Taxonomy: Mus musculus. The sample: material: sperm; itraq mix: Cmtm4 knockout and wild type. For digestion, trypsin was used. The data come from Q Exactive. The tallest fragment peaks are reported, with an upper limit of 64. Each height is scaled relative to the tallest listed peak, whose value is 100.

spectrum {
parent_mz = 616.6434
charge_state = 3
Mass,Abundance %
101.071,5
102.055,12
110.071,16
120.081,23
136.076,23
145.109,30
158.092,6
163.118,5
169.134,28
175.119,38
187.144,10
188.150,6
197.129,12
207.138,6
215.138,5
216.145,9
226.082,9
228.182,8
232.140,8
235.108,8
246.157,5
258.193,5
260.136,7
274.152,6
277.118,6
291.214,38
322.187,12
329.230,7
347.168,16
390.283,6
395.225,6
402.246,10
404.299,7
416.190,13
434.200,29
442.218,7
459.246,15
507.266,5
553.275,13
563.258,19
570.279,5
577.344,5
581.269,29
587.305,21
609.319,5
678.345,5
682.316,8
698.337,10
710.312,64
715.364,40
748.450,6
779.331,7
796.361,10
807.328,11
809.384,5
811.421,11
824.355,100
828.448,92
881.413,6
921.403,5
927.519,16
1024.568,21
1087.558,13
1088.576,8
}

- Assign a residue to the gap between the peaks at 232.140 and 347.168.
  The residue mass of aspartate (D) is 115.027, which matches the gap of 115.028.

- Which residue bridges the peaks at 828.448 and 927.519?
  The residue matching the gap of 99.071 is valine (V), residue mass 99.068.

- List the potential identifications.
  (itraq4)-SDSFENPVLQQHFR, 0.99

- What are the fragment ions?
  101.071 (immonium Q), 102.055 (immonium E), 110.071 (immonium H), 120.081 (immonium F), 145.109 (tag ion), 158.092 (y1-NH3), 169.134 (PV-CO internal), 175.119 (y1), 197.129 (PV internal), 232.140 (b1), 235.108 (SF internal), 277.118 (FE internal), 322.187 (y2), 347.168 (b2), 416.190 (b3-H2O), 434.200 (b3), 442.218 (y3-NH3), 459.246 (y3), 507.266 (LQQH internal), 553.275 (a4), 563.258 (b4-H2O), 570.279 (y4-NH3), 581.269 (b4), 587.305 (y4), 682.316 (a5), 698.337 (y5-NH3), 710.312 (b5), 715.364 (y5), 796.361 (a6), 807.328 (b6-NH3), 811.421 (y6-NH3), 824.355 (b6), 828.448 (y6), 921.403 (b7), 927.519 (y7), 1024.568 (y8)

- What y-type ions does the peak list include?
  y1, y2, y3, y4, y5, y6, y7 and y8.